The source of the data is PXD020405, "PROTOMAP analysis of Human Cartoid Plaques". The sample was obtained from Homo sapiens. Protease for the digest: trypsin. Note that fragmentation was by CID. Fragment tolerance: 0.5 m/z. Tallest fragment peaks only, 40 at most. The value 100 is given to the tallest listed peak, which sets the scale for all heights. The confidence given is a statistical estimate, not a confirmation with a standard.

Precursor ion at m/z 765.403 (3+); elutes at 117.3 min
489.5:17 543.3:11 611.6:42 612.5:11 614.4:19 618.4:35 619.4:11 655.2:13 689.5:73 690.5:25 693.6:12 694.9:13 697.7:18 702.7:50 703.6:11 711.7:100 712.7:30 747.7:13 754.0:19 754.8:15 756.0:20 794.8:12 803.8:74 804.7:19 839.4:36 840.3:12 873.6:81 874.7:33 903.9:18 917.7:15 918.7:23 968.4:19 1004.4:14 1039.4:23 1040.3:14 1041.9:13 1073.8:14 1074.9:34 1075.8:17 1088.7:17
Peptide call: VLEELHKAED(cam)SLLAAEEAAAK - doubtful; else VLEE(cam)LHKAEDSLLAAEEAAAK - doubtful; else VLE(cam)ELHKAEDSLLAAEEAAAK - doubtful; else VLEELHKAE(cam)DSLLAAEEAAAK - doubtful
The fragments leave the site open.
Precursor neutral mass: 2293.187 Da
Assigned peaks (first sequence): 489.5 [y5], 618.4 [y6], 689.5 [y7], 873.6 [y9], 1073.8 [y11], 1041.9 [y19++], 611.6 [b10++], 655.2 [b11++], 711.7 [b12++], 803.8 [b14++], 839.4 [b15++], 1039.4 [b19++], 1074.9 [b20++], 702.7 [b12-H2O++], 903.9 [b16++ or y17-H2O++], 968.4 [b17++ or y18-H2O++], 619.4 [y6 iso1], 690.5 [y7 iso1], 874.7 [y9 iso1]